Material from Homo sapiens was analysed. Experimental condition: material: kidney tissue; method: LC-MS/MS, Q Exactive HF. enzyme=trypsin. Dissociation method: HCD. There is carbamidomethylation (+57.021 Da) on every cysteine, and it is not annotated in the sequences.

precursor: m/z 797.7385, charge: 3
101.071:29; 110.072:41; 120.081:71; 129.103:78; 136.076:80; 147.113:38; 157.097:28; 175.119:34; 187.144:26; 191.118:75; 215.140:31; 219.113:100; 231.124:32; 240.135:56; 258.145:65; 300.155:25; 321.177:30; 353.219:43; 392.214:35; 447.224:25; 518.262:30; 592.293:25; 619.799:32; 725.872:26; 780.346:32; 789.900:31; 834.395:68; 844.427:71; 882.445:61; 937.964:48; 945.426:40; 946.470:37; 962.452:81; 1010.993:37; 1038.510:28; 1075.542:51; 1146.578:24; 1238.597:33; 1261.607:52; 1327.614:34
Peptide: [Carbamyl]-LTLEQGQQLVAEGHPGASQASAR, firm, 99%
Mods: carbamylation on the N-terminus
Chemical formula: C99H163N33O36
Theoretical neutral mass: 2390.1938 Da
Precursor mass error: -0.1 ppm
Matched intensity: 48%
Bonds covered: 11 of 22
Neutral mass: 2390.194 Da
Fragment annotation: 175.119 = y1, 844.427 = y9, 1038.510 = y11, 1238.597 = y13, 619.799 = y13 2+, 725.872 = y15 2+, 789.900 = y16 2+, 882.445 = y18 2+, 946.470 = y19 2+, 1010.993 = y20 2+, 157.097 = b1, 258.145 = b2, 937.964 = y19-NH3 2+, 240.135 = b2-H2O, 353.219 = b3-H2O, 129.103 = a1, 187.144 = TL-CO internal, 215.140 = TL internal, 300.155 = VAE internal, 101.071 = immonium Q, 110.072 = immonium H